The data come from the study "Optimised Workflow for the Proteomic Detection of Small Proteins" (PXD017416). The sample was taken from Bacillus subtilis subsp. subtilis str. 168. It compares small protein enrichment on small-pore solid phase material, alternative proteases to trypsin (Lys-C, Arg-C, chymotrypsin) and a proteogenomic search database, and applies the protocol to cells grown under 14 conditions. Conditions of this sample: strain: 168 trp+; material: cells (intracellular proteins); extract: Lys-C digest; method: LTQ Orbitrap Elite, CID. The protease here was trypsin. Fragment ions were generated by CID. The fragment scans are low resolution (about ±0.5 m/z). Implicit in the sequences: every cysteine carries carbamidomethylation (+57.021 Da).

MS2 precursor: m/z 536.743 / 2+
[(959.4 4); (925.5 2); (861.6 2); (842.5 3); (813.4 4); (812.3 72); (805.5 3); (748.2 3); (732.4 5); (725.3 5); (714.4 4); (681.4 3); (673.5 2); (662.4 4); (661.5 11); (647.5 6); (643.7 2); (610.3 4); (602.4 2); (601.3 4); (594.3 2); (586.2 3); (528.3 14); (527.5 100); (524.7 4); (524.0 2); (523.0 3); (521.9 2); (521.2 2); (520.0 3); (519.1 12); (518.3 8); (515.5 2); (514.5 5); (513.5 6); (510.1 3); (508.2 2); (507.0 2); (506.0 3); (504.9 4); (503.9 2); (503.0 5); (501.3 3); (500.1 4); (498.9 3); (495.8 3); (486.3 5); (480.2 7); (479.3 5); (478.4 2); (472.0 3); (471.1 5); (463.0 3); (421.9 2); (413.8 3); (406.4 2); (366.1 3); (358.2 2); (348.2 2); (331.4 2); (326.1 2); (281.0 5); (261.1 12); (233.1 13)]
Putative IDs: {"IFSDMM(+15.99)QGK": "95%"}
Explained intensity: 52% | Protein match: Zinc-dependent sulfurtransferase SufU (sufU, O32163) | Protein positions: 94-102 | Protein's organism: Bacillus subtilis | Neutral mass: 1071.471 Da | Residues whose order the peaks leave open: M6-K9
What each peak is:
527.5: p-H2O^2
812.3: y7
233.1: a2
261.1: b2
725.3: y6
479.3: y4
959.4: y8
813.4: y7 13C
610.3: y5
348.2: b3
594.3: b5